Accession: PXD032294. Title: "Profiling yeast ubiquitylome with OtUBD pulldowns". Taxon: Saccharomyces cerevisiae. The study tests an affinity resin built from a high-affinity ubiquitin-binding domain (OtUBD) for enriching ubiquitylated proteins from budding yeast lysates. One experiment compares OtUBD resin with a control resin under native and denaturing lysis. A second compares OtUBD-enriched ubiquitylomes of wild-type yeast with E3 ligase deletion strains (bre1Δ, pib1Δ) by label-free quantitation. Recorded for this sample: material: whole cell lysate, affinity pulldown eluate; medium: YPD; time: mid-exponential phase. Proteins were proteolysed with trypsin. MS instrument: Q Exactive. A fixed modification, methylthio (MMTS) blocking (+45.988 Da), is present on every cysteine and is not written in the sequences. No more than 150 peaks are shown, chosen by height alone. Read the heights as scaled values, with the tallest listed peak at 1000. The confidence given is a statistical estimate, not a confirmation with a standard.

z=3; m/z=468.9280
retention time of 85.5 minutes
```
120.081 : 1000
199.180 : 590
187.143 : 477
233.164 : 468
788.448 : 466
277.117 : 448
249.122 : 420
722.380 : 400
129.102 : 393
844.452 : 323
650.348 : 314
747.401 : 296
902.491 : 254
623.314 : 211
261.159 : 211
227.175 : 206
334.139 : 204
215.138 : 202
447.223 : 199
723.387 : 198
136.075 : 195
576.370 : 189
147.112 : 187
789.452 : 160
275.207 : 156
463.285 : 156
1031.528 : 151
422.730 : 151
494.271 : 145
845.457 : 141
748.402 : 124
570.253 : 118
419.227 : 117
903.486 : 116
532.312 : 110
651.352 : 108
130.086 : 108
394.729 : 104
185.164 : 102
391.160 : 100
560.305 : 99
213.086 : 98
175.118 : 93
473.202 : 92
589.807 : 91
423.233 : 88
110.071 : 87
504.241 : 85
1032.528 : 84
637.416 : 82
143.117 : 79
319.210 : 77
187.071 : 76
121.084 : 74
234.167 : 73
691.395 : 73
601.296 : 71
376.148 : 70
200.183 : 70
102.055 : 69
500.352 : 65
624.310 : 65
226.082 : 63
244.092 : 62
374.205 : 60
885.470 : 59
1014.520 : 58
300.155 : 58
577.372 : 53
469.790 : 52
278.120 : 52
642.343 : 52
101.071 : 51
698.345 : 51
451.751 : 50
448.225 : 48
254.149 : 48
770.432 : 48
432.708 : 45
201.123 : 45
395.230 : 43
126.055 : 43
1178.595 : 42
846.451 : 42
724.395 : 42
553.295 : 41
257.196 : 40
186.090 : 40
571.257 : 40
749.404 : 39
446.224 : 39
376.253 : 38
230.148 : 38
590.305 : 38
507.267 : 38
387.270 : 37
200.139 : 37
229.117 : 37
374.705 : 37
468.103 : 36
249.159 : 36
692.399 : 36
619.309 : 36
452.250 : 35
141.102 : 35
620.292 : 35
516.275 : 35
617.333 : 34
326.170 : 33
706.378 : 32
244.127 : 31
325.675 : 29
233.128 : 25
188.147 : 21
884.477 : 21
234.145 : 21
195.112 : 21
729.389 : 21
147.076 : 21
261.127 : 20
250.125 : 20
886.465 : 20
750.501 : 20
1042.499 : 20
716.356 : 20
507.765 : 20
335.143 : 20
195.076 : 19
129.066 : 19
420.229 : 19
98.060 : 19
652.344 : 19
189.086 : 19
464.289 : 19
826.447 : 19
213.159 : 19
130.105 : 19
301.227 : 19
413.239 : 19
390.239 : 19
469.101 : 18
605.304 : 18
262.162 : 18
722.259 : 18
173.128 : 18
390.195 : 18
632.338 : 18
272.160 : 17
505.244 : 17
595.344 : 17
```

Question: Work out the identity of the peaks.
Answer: immonium F at 120.081, a2 at 199.180, y7 at 788.448, y1-H2O at 129.102, y8 at 902.491, b2 at 227.175, y5 at 576.370, y1 at 147.112, y7 iso1 at 789.452, y2 at 275.207, y4 at 463.285, y9 at 1031.528, y8 iso1 at 903.486, y1-NH3 at 130.086, y7(2+) at 394.729, int(FEN) at 391.160, y10(2+) at 589.807, int(LFEN) at 504.241, y9 iso1 at 1032.528, immonium F iso1 at 121.084, y6 at 691.395, a2 iso1 at 200.183, immonium E at 102.055, y8-NH3 at 885.470, y9-NH3 at 1014.520, y5 iso1 at 577.372, int(PDLSTK) at 642.343, y8(2+) at 451.751, y7-H2O at 770.432, y7(2+) iso1 at 395.230, y10 at 1178.595, y2-H2O at 257.196, y3 at 376.253, y10(2+) iso1 at 590.305, y9-H2O(2+) at 507.267, y6 iso1 at 692.399, y8(2+) iso1 at 452.250, y9(2+) at 516.275, b5 at 617.333, int(PDL) at 326.170, y8-H2O at 884.477, y9-H2O(2+) iso1 at 507.765, y4 iso1 at 464.289, y1-H2O iso1 at 130.105, int(LFEN) iso1 at 505.244

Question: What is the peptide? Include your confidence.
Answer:
1) ILFENPDLSTKK, almost certain

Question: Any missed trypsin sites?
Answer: Number missed: 1, directly after K11.

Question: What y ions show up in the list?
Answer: y1, y2, y3, y4, y5, y6, y7, y8, y9 and y10.